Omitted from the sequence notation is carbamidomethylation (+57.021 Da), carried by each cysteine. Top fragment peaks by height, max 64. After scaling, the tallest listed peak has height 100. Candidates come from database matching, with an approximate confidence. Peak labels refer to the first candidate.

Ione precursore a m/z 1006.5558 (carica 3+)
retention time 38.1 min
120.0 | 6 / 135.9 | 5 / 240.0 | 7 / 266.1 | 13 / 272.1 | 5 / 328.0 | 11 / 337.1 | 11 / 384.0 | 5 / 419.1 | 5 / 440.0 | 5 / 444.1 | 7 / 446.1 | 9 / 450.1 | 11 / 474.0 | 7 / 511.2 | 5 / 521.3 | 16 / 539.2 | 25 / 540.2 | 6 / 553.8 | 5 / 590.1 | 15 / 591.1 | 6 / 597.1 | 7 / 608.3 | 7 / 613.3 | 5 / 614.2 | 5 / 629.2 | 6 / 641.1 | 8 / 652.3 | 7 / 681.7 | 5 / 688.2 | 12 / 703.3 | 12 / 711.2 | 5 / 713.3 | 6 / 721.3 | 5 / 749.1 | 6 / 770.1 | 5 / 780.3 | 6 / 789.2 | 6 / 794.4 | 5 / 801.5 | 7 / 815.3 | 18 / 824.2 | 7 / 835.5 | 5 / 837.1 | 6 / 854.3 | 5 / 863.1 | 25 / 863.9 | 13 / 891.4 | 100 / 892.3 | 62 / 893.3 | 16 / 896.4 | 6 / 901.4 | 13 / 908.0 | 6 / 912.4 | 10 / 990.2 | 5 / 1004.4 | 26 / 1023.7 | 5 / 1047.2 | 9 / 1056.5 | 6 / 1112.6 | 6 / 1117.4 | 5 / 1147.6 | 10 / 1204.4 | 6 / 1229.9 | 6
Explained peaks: 272.1 [y2]; 444.1 [b5]; 446.1 [y9++]; 521.3 [y5-H2O]; 539.2 [y5]; 540.2 [y5 iso1]; 652.3 [y6]; 794.4 [y8]; 815.3 [b18++]; 863.1 [y18++ or b19-H2O++]; 891.4 [y9]; 892.3 [y9 iso1]; 901.4 [b10-H2O]; 912.4 [y19++]; 990.2 [b11]; 1004.4 [y10]; 1047.2 [b12]; 1112.6 [b24++]
Best hit: AVAAMTSSSLAGM(ox)VPPAALASILPAALPVAPR - strong
Elemental formula: C134H229N35O39S2
Theoretical neutral mass: 3016.6453 Da
Error: +0.1 ppm
Bond coverage: 11 of 31
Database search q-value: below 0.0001
Measured neutral mass: 3016.646 Da
Order not shown by the fragments: A1-M5, T6-A11, V14-A18, L19-I22, P28-A30, P31-R32

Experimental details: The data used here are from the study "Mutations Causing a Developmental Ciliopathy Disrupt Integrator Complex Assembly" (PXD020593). Organisms in this study: Drosophila melanogaster and Homo sapiens. Sample conditions: strain: S2. The enzyme used for digestion was trypsin. MS instrument: Orbitrap Fusion. Low-resolution MS/MS; allow 0.5 m/z on fragment masses.